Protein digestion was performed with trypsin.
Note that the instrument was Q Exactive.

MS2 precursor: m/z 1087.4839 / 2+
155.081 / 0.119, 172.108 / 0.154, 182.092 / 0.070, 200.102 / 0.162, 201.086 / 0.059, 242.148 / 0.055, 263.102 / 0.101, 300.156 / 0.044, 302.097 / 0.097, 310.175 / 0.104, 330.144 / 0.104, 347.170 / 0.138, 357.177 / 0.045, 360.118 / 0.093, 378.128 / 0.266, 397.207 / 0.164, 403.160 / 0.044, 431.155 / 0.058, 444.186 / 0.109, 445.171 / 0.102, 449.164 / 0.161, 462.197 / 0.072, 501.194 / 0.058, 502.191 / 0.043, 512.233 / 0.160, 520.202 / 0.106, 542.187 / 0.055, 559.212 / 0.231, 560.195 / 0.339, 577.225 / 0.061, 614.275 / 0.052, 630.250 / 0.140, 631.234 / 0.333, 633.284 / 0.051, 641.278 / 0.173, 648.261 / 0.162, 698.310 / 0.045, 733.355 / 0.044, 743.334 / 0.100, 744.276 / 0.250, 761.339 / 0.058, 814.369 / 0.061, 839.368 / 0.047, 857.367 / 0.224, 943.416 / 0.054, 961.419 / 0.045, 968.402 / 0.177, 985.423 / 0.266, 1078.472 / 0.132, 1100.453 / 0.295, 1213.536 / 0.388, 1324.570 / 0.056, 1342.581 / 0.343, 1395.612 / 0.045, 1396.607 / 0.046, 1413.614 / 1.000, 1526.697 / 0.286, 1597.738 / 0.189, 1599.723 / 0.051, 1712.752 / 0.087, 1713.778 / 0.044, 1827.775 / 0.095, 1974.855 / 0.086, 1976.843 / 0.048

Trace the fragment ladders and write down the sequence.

The precursor, m/z 1087.4839 with charge state 2+, has neutral mass 2172.953 Da.

In the y series, reading runs from the C-terminus and begins at water plus a proton (19.018):
y2 310.175: +291.157 = perhaps K + Y (order unknown)
y3 397.207: +87.032 = S
y4 512.233: +115.026 = D
y5 641.278: +129.045 = E
y6 744.276: +102.998 = C
y7 857.367: +113.091 = L/I
y8 985.423: +128.056 = Q
y9 1100.453: +115.030 = D
y10 1213.536: +113.083 = L/I
y11 1342.581: +129.045 = E
y12 1413.614: +71.033 = A
y13 1526.697: +113.083 = L/I
y14 1597.738: +71.041 = A
y15 1712.752: +115.014 = D
y16 1827.775: +115.023 = D
y17 1974.855: +147.080 = F
The whole peptide (MH+) lies 199.11 above the last y ion, matching perhaps A + Q (order unknown)

b ions read from the N-terminal end; the starting point is a proton (1.007):
b2 200.102: +199.095 = perhaps A + Q (order unknown)
b3 347.170: +147.068 = F
b4 462.197: +115.027 = D
b5 577.225: +115.028 = D
b6 648.261: +71.036 = A
b7 761.339: +113.078 = L/I
b9 961.419: +200.080 = perhaps A + E (order unknown)

What the steps support is [199.095]FDDALAELDQLCEDS[291.157]; they leave the rest open. L is written for L/I.

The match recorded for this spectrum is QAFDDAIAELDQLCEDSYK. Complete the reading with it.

199.095: QA, 199.096 by calculation
291.157: YK, 291.158 by calculation
Total: 2172.952 Da calculated, 2172.953 Da from the precursor.

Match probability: 0.99
Assigned peaks: 172.108 [a2], 182.092 [b2-H2O], 200.102 [b2], 201.086 [internal AE], 242.148 [internal QL], 263.102 [internal FD], 300.156 [internal DAI], 302.097 [internal DDA], 310.175 [y2], 330.144 [b3-NH3], 347.170 [b3], 357.177 [internal LDQ], 378.128 [internal FDD], 397.207 [y3], 444.186 [b4-H2O], 445.171 [b4-NH3], 449.164 [internal AFDD], 462.197 [b4], 512.233 [y4], 559.212 [b5-H2O], 560.195 [b5-NH3], 577.225 [b5], 630.250 [b6-H2O], 631.234 [b6-NH3], 641.278 [y5], 648.261 [b6], 698.310 [y12-H2O^2+], 743.334 [b7-H2O], 744.276 [y6], 761.339 [b7], 814.369 [b8-H2O], 857.367 [y7], 943.416 [b9-H2O], 961.419 [b9], 968.402 [y8-NH3], 985.423 [y8], 1078.472 [prec-H2O^2+], 1100.453 [y9], 1213.536 [y10], 1324.570 [y11-H2O], 1342.581 [y11], 1395.612 [y12-H2O], 1396.607 [y12-H2O isotope], 1413.614 [y12], 1526.697 [y13], 1597.738 [y14], 1712.752 [y15], 1827.775 [y16], 1974.855 [y17]